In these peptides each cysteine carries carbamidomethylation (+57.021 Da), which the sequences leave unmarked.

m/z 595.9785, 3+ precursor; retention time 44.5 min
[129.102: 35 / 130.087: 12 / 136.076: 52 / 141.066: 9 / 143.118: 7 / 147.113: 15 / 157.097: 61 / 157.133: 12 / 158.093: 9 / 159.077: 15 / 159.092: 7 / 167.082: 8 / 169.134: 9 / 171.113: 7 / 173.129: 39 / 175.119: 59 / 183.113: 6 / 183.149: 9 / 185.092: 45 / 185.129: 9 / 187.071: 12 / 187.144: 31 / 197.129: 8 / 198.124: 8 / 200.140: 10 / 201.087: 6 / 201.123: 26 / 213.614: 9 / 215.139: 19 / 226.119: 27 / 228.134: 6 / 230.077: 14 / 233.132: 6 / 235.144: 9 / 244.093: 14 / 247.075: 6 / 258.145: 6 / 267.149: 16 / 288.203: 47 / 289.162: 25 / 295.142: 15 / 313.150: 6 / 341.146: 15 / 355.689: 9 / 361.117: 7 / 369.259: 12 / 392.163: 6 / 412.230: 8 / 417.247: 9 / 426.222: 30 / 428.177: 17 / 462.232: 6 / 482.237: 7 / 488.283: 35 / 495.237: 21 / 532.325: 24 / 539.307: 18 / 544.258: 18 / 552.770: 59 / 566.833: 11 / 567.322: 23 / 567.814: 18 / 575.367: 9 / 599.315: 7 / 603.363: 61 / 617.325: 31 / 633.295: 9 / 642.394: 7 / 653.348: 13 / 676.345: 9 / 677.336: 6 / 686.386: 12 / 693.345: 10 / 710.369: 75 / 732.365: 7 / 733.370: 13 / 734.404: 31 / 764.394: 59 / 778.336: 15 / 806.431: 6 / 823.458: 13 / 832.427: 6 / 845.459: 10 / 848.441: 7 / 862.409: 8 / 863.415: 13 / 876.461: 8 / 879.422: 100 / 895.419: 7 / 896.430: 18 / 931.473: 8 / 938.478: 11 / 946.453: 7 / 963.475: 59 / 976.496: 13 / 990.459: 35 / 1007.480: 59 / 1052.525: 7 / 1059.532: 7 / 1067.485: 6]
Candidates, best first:
1. RVLYAMNDLGNLHNR: 0.99
PTMs: none | Theoretical neutral mass: 1784.9104 Da | Mass error: +1.8 ppm | Explained intensity: 31% | Bonds covered: 12 of 14 | Protein's organism: Myxococcus xanthus
Annotation: [(175.119, "y1"), (289.162, "y2"), (426.222, "y3"), (213.614, "y3²⁺"), (539.307, "y4"), (653.348, "y5"), (710.369, "y6"), (355.689, "y6²⁺"), (823.458, "y7"), (412.230, "y7²⁺"), (938.478, "y8"), (1052.525, "y9"), (369.259, "b3"), (532.325, "b4"), (603.363, "b5"), (734.404, "b6"), (848.441, "b7"), (963.475, "b8"), (482.237, "b8²⁺"), (158.093, "y1-NH3"), (693.345, "y6-NH3"), (806.431, "y7-NH3"), (946.453, "b8-NH3"), (1059.532, "b9-NH3"), (575.367, "a5"), (361.117, "int MND"), (136.076, "Y immonium")]

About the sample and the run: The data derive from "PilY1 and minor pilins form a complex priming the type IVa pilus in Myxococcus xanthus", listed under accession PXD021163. This sample is of Myxococcus xanthus DK 1622 origin. Sample details: strain: DK1622 derivative. Digestion was done with trypsin. Spectra from Q Exactive.